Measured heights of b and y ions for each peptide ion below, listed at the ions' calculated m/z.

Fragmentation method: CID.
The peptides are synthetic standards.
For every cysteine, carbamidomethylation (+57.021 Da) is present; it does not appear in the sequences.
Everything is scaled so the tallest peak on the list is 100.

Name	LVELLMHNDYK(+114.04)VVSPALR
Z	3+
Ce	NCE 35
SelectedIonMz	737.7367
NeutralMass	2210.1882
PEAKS
pic 213.160 intensité 2 <b(2)>
pic 272.166 intensité 1 <y(5) 2+>
pic 288.203 intensité 2 <y(2)>
pic 342.202 intensité 23 <b(3)>
pic 359.240 intensité 4 <y(3)>
pic 371.235 intensité 2 <y(7) 2+>
pic 418.739 intensité 5 <b(7) 2+>
pic 455.286 intensité 8 <b(4)>
pic 456.293 intensité 31 <y(4)>
pic 475.760 intensité 32 <b(8) 2+>
pic 492.303 intensité 19 <y(8) 2+>
pic 533.273 intensité 3 <b(9) 2+>
pic 543.325 intensité 100 <y(5)>
pic 568.370 intensité 14 <b(5)>
pic 573.835 intensité 20 <y(9) 2+>
pic 614.805 intensité 6 <b(10) 2+>
pic 631.349 intensité 9 <y(10) 2+>
pic 642.393 intensité 99 <y(6)>
pic 688.370 intensité 14 <y(11) 2+>
pic 699.411 intensité 34 <b(6)>
pic 741.462 intensité 6 <y(7)>
pic 756.900 intensité 6 <y(12) 2+>
pic 785.408 intensité 13 <b(12) 2+>
pic 822.420 intensité 23 <y(13) 2+>
pic 834.943 intensité 17 <b(13) 2+>
pic 836.470 intensité 10 <b(7)>
pic 878.459 intensité 11 <b(14) 2+>
pic 878.962 intensité 24 <y(14) 2+>
pic 926.985 intensité 3 <b(15) 2+>
pic 935.504 intensité 7 <y(15) 2+>
pic 950.513 intensité 5 <b(8)>
pic 962.503 intensité 2 <b(16) 2+>
pic 983.600 intensité 9 <y(8)>
pic 1000.025 intensité 18 <y(16) 2+>
pic 1019.046 intensité 8 <b(17) 2+>
pic 1049.559 intensité 8 <y(17) 2+>
pic 1065.540 intensité 20 <b(9)>
pic 1228.603 intensité 43 <b(10)>

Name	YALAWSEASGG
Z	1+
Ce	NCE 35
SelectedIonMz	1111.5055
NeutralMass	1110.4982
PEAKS
pic 419.229 intensité 1 <b(4)>
pic 507.205 intensité 2 <y(6)>
pic 605.308 intensité 17 <b(5)>
pic 692.340 intensité 12 <b(6)>
pic 693.284 intensité 31 <y(7)>
pic 764.321 intensité 13 <y(8)>
pic 821.383 intensité 30 <b(7)>
pic 877.405 intensité 16 <y(9)>
pic 892.420 intensité 63 <b(8)>
pic 948.442 intensité 2 <y(10)>
pic 979.452 intensité 79 <b(9)>
pic 1036.473 intensité 100 <b(10)>

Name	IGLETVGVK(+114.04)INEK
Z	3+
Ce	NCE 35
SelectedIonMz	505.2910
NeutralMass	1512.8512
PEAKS
pic 171.113 intensité 4 <b(2)>
pic 276.155 intensité 4 <y(2)>
pic 284.197 intensité 3 <b(3)>
pic 373.214 intensité 10 <y(5) 2+>
pic 390.198 intensité 12 <y(3)>
pic 413.239 intensité 3 <b(4)>
pic 422.748 intensité 4 <y(6) 2+>
pic 451.259 intensité 20 <y(7) 2+>
pic 514.287 intensité 1 <b(5)>
pic 551.317 intensité 14 <y(9) 2+>
pic 562.837 intensité 2 <b(10) 2+>
pic 613.356 intensité 5 <b(6)>
pic 615.838 intensité 17 <y(10) 2+>
pic 619.859 intensité 2 <b(11) 2+>
pic 670.377 intensité 4 <b(7)>
pic 672.380 intensité 46 <y(11) 2+>
pic 684.380 intensité 3 <b(12) 2+>
pic 700.891 intensité 100 <y(12) 2+>
pic 745.420 intensité 10 <y(5)>
pic 769.445 intensité 3 <b(8)>
pic 844.489 intensité 2 <y(6)>
pic 901.510 intensité 9 <y(7)>
pic 1011.583 intensité 1 <b(9)>

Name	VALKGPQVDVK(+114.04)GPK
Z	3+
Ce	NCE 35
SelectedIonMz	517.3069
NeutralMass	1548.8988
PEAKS
pic 171.113 intensité 8 <b(2)>
pic 244.166 intensité 2 <y(2)>
pic 284.197 intensité 2 <b(3)>
pic 301.187 intensité 14 <y(3)>
pic 321.700 intensité 3 <y(5) 2+>
pic 347.716 intensité 6 <b(7) 2+>
pic 379.214 intensité 6 <y(6) 2+>
pic 397.250 intensité 3 <b(8) 2+>
pic 412.292 intensité 2 <b(4)>
pic 428.748 intensité 4 <y(7) 2+>
pic 454.764 intensité 13 <b(9) 2+>
pic 469.313 intensité 1 <b(5)>
pic 492.777 intensité 2 <y(8) 2+>
pic 504.298 intensité 2 <b(10) 2+>
pic 541.304 intensité 1 <y(9) 2+>
pic 543.325 intensité 16 <y(4)>
pic 569.814 intensité 10 <y(10) 2+>
pic 625.367 intensité 10 <b(11) 2+>
pic 633.862 intensité 11 <y(11) 2+>
pic 642.393 intensité 9 <y(5)>
pic 653.878 intensité 3 <b(12) 2+>
pic 690.404 intensité 100 <y(12) 2+>
pic 694.425 intensité 11 <b(7)>
pic 725.922 intensité 41 <y(13) 2+>
pic 757.420 intensité 19 <y(6)>
pic 793.493 intensité 5 <b(8)>
pic 856.489 intensité 7 <y(7)>
pic 908.520 intensité 4 <b(9)>
pic 1007.588 intensité 1 <b(10)>
pic 1138.621 intensité 1 <y(10)>

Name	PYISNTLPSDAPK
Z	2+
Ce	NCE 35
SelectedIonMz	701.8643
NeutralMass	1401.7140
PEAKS
pic 244.166 intensité 8 <y(2)>
pic 261.123 intensité 33 <b(2)>
pic 315.203 intensité 17 <y(3)>
pic 374.207 intensité 17 <b(3)>
pic 414.727 intensité 8 <y(8) 2+>
pic 430.230 intensité 3 <y(4)>
pic 461.239 intensité 7 <b(4)>
pic 471.748 intensité 3 <y(9) 2+>
pic 515.264 intensité 14 <y(10) 2+>
pic 517.262 intensité 6 <y(5)>
pic 571.806 intensité 6 <y(11) 2+>
pic 575.282 intensité 51 <b(5)>
pic 614.314 intensité 100 <y(6)>
pic 653.338 intensité 12 <y(12) 2+>
pic 676.330 intensité 19 <b(6)>
pic 727.398 intensité 29 <y(7)>
pic 789.414 intensité 16 <b(7)>
pic 828.446 intensité 23 <y(8)>
pic 886.467 intensité 4 <b(8)>
pic 942.489 intensité 20 <y(9)>
pic 973.499 intensité 3 <b(9)>
pic 1029.521 intensité 70 <y(10)>
pic 1088.526 intensité 12 <b(10)>
pic 1142.605 intensité 42 <y(11)>
pic 1159.563 intensité 5 <b(11)>
pic 1256.616 intensité 2 <b(12)>
pic 1305.668 intensité 2 <y(12)>